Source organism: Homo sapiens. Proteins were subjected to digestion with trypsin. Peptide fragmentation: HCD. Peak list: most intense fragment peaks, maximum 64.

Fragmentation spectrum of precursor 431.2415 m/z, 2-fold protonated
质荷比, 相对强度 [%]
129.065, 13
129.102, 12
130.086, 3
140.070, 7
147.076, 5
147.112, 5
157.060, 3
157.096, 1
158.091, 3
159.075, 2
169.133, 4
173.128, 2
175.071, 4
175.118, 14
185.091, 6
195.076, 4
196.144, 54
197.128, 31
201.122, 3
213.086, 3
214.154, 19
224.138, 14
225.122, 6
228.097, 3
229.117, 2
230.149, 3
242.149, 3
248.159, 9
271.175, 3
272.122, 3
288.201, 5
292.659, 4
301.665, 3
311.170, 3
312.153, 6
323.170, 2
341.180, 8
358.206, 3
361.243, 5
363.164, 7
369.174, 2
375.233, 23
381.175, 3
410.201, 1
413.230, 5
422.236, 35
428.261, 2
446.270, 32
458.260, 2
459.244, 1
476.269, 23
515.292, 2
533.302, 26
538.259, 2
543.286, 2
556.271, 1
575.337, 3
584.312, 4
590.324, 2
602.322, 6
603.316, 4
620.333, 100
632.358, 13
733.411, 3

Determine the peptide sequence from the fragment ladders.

Neutral precursor mass: 860.468 Da, from m/z 431.2415 at charge 2+.

In the y series, reading runs from the C-terminus and begins at water plus a proton (19.018):
y1 175.118: +156.100 = R
y2 288.201: +113.083 = L/I
y3 375.233: +87.032 = S
y4 446.270: +71.037 = A
y5 533.302: +87.032 = S
y6 620.333: +87.031 = S
y7 733.411: +113.078 = L/I
Last y ion to whole peptide (MH+): 128.06 = Q

The matched peptide reads QISSASLR and has a calculated mass of 860.472 Da. Caveat: nothing in these steps tells L from I.

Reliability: almost certain
Identified fragments:
620.33	y6+
422.24	prec-H2O++
446.27	y4+
533.30	y5+
375.23	y3+
214.15	a2+
175.12	y1+
224.14	b2-H2O+
225.12	b2-NH3+
312.15	b3-NH3+
602.32	y6-H2O+
147.08	internal SS-CO
288.20	y2+
175.07	internal SS
311.17	b3-H2O+
157.06	internal SS-H2O
158.09	y1-NH3+
201.12	internal IS
358.21	y3-NH3+
271.18	y2-NH3+
733.41	y7+
301.67	y6-H2O++
242.15	b2+
515.29	y5-H2O+
173.13	internal IS-CO
428.26	y4-H2O+
159.08	internal SA
556.27	b6-H2O+